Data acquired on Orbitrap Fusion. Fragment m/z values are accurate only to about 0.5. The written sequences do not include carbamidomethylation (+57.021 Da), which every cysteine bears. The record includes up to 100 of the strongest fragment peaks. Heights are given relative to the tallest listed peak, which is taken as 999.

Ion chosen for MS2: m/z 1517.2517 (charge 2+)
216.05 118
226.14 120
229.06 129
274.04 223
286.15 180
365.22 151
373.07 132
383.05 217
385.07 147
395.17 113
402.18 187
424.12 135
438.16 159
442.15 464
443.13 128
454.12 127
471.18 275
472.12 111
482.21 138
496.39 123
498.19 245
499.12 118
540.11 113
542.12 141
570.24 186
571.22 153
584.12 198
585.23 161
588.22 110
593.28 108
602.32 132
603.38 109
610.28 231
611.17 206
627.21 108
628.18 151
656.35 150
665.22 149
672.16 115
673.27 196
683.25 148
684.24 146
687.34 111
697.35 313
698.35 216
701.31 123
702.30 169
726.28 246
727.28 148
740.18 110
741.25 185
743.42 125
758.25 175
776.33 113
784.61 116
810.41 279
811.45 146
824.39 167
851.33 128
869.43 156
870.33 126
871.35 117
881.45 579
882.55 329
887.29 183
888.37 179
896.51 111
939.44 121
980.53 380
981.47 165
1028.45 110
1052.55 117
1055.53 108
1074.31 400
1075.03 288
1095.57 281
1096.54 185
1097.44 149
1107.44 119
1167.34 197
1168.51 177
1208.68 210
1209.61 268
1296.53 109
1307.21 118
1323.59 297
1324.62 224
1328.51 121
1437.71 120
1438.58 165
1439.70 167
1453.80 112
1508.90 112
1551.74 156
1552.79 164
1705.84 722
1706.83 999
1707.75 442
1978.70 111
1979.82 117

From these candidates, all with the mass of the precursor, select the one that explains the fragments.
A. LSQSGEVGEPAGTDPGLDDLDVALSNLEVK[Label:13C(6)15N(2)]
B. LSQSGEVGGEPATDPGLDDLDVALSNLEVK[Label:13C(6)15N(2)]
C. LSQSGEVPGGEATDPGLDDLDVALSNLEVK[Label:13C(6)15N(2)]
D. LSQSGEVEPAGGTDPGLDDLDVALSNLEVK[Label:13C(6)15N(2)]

Selected: A, LSQSGEVGEPAGTDPGLDDLDVALSNLEVK[Label:13C(6)15N(2)].

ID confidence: 99%
Identified fragments: 1705.84: y16, 881.45: y8, 1074.31: y21²⁺, 980.53: y9, 882.55: y8 M+1, 697.35: y6, 1323.59: y12, 1095.57: y10, 810.41: y7, 610.28: y5, 1324.62: y12 M+1, 383.05: y3, 1208.68: y11, 584.12: b6-H2O, 673.27: a7, 741.25: b8-NH3, 1096.54: y10 M+1, 887.29: b9, 758.25: b8, 1439.70: y13 M+1, 981.47: y9 M+1, 1438.58: y13, 1552.79: y14 M+1, 1551.74: y14, 869.43: b9-H2O, 683.25: b7-H2O, 811.45: y7 M+1, 602.32: b6, 701.31: b7, 496.39: y4, 1328.51: b14, 593.28: y5-NH3, 1055.53: b11